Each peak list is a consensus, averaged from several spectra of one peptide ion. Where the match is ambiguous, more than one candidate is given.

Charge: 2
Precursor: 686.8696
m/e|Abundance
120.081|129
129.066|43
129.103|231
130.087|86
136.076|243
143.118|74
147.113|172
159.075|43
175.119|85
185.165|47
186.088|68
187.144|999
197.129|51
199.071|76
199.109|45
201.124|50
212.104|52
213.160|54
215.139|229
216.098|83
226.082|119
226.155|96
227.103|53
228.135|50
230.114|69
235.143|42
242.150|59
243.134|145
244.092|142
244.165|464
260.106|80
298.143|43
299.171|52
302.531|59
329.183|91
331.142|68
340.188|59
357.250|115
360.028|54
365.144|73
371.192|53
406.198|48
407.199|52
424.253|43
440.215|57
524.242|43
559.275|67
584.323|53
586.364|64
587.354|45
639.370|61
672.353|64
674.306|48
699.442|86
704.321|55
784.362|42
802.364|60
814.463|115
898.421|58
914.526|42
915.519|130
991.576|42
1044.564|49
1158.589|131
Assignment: TLNETDLTQIPK (confidence 0.99)
Mods: none
Elemental formula: C59H101N15O22
Theoretical neutral mass: 1371.7246 Da
From protein: Acid stress chaperone HdeB (hdeB, P0AET2)
Position in protein: 71-82
Stretches of unproven order: T1-L2, T8-Q9
Matched peaks: {"y1-H2O": 129.10, "y1-NH3": 130.09, "y1": 147.11, "a2": 187.14, "b2-H2O": 197.13, "TQ-H2O internal": 212.10, "b2": 215.14, "NE-CO internal": 216.10, "NE-H2O internal": 226.08, "y2-H2O": 226.16, "LN internal": 228.14, "TQ internal": 230.11, "QI internal": 242.15, "NE internal": 244.09, "y2": 244.17, "b3": 329.18, "y3": 357.25, "b4-H2O": 440.22, "b5": 559.28, "y5": 586.36, "b6": 674.31, "y6": 699.44, "y7": 814.46, "y8": 915.52, "y9": 1044.56, "y10": 1158.59}

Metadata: Species: Escherichia coli. Spectra were acquired by HCD fragmentation.